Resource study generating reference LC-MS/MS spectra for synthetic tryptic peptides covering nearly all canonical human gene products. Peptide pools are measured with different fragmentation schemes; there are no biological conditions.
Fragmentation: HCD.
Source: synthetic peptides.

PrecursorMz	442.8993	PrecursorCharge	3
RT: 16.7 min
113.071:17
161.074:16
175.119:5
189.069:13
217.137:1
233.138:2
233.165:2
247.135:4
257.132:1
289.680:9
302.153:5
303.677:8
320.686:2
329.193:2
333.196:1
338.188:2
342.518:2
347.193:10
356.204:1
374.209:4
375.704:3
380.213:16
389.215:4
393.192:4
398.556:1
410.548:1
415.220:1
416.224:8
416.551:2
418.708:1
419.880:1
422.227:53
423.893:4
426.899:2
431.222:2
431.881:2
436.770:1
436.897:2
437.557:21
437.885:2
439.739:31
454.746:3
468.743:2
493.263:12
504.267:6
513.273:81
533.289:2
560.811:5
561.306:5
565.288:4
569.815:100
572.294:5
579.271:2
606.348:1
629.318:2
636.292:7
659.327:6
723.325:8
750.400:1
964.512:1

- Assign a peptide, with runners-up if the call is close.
  - GMLFTHTRAHR 0.99

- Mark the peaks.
  161.074	a2
175.119	y1
189.069	b2
302.153	b3
320.686	y5^2+
329.193	internal-TRA
342.518	y8^3+
380.213	y6-18^2+
389.215	y6^2+
423.893	y10^3+
431.222	y7-17^2+
436.897	prec-18^3+
439.739	y7^2+
504.267	y8-18^2+
513.273	y8^2+
560.811	y9-18^2+
561.306	y9-17^2+
569.815	y9^2+